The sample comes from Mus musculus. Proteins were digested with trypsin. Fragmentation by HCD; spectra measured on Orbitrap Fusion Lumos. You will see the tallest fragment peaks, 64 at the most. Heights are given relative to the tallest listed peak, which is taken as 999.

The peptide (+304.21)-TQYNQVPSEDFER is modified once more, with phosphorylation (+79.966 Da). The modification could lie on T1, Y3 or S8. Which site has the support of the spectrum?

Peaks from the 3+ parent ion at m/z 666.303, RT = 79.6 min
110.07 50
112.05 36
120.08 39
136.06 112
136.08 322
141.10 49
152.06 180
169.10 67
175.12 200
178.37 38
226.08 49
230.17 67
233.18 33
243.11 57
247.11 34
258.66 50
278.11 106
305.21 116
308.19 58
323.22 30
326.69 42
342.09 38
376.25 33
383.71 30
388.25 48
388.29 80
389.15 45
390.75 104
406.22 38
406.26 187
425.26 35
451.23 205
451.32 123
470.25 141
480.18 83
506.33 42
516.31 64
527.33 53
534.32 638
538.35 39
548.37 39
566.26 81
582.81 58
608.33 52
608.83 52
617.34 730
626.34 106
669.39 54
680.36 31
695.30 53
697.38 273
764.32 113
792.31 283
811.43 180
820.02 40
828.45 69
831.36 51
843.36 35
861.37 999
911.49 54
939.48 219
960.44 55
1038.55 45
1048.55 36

On the basis of b3 at 697.38, b4 at 811.43 and b5 at 939.48, the site that fits is S8, not Y3. The assignment to S8 agrees with b2 at 534.32, b3 at 697.38 and b5 at 939.48, while the assignment to T1 does not. The peptide is (+304.21)-TQYNQVPS(+79.97)EDFER, with the modification on S8.

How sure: firm
Fragment ions:
m/z 175.12: y1
m/z 451.23: y3
m/z 566.26: y4
m/z 695.30: y5
m/z 480.18: y7(2+)
m/z 406.26: b1
m/z 534.32: b2
m/z 697.38: b3
m/z 811.43: b4
m/z 939.48: b5
m/z 1038.55: b6
m/z 764.32: y6-H3PO4
m/z 861.37: y7-H3PO4
m/z 960.44: y8-H3PO4
m/z 516.31: b2-H2O
m/z 680.36: b3-NH3
m/z 506.33: a2
m/z 669.39: a3
m/z 911.49: a5
m/z 243.11: int(NQ)
m/z 278.11: int(YN)
m/z 120.08: immonium F
m/z 136.08: immonium Y
m/z 305.21: tag ion